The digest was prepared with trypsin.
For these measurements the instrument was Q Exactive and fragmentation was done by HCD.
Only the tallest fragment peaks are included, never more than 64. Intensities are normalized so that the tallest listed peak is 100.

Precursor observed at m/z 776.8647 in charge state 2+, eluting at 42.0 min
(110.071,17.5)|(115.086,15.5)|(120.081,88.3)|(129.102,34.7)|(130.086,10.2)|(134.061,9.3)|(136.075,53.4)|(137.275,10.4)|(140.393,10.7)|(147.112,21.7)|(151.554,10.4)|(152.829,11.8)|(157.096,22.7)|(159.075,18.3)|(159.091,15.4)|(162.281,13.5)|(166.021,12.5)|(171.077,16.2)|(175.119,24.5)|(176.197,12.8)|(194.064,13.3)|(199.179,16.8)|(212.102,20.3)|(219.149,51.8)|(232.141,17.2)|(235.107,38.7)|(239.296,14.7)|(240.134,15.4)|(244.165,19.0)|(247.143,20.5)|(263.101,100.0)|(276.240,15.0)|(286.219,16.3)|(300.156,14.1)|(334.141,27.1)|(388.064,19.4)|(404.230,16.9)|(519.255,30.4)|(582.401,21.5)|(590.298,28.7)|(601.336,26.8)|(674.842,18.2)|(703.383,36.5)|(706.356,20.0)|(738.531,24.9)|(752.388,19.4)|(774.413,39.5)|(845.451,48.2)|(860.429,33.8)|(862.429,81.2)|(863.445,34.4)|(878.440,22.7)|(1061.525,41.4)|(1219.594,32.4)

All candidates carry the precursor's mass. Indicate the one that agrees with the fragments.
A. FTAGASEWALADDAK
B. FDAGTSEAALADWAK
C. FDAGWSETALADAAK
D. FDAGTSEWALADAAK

B, FDAGTSEAALADWAK. The number of matched b and y ions is 1 for A, 11 for B, 4 for C and 6 for D.

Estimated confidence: almost certain
Ions assigned: y1 +K = 147.11; y3 +WA = 404.23; y4 +D = 519.26; y5 +A = 590.30; y6 +L = 703.38; y7 +A = 774.41; y8 +A = 845.45; y10 +SE = 1061.53; y12 +GT = 1219.59; b2 +FD = 263.10; b3 +A = 334.14; y1-18 = 129.10; y1-17 = 130.09; a2 = 235.11; internal GT = 159.08; internal LAD = 300.16; immonium F = 120.08; immonium W = 159.09